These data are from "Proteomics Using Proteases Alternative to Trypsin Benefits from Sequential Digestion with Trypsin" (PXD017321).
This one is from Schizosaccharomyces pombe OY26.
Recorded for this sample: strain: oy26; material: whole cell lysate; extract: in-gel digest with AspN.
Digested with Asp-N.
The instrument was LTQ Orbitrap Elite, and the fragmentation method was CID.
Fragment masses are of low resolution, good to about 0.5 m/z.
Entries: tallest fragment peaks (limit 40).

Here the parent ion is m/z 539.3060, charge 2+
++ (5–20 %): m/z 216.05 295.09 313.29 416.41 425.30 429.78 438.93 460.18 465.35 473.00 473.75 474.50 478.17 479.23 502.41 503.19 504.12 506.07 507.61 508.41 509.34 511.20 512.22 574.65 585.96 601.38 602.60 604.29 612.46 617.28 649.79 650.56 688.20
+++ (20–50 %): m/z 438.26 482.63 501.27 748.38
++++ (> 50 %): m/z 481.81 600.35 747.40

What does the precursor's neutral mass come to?
Neutral mass: 1076.597 Da; formula: (m/z − 1.00728) × 2.

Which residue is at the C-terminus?
The residue is leucine or isoleucine (L/I).

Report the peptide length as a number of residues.
Residue count: 9.

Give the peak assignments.
m/z 501.27: y4
m/z 600.35: y5
m/z 747.40: y6
m/z 438.26: y7++
m/z 481.81: y8++
m/z 478.17: b4
m/z 313.29: b3-H2O
m/z 460.18: b4-H2O
m/z 479.23: b4 M+1
m/z 502.41: y4 M+1
m/z 601.38: y5 M+1
m/z 748.38: y6 M+1

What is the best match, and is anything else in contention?
DSKFVRVNL (very strong)

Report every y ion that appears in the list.
y4, y5, y6, y7 and y8.